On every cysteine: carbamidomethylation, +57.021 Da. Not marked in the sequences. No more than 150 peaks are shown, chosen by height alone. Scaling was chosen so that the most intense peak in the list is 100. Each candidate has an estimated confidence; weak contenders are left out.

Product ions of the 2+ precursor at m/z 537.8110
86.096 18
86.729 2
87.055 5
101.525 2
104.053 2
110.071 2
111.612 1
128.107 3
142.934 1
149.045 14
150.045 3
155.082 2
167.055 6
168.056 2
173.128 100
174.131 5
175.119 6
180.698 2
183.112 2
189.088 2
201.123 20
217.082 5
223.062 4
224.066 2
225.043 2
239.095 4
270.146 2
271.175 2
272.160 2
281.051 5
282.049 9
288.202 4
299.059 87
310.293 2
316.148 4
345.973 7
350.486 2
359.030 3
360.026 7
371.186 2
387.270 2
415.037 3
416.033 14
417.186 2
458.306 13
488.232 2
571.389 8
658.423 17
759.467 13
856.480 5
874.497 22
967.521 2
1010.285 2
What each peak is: 175.119 y1; 288.202 y2; 387.270 y3; 458.306 y4; 571.389 y5; 658.423 y6; 759.467 y7; 874.497 y8; 201.123 b2; 316.148 b3; 271.175 y2-NH3; 856.480 y8-H2O; 183.112 b2-H2O; 173.128 a2; 189.088 internal TS; 217.082 internal DT; 272.160 internal SLA; 86.096 Imm-L/I; 174.131 a2 iso1
What it could be:
* SLDTSLAVLR	99%
Elemental formula: C46H83N13O16
Monoisotopic mass: 1073.6081 Da
Error: -0.6 ppm
Organism: Mus musculus
Neutral mass: 1073.607 Da
Specificity: one end was not made by the enzyme
Stretches of unproven order: S1-L2

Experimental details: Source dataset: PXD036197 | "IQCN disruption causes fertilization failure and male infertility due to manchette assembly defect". The sample originates from Mus musculus. Testis lysates immunoprecipitated with calmodulin 1/2/3 antibody cross-linked to Protein A/G magnetic beads; eluents analysed by nanoLC-MS/MS on Q Exactive HF(-X), HCD; MaxQuant LFQ. Recorded for this sample: strain: C57BL/6J; material: testis; time: 8 weeks of age; extract: calmodulin immunoprecipitation eluate. Digested with trypsin. Which instrument? Q Exactive HF. The peak lists were processed by MaxQuant, which moves fragments of known charge to their 1+ m/z.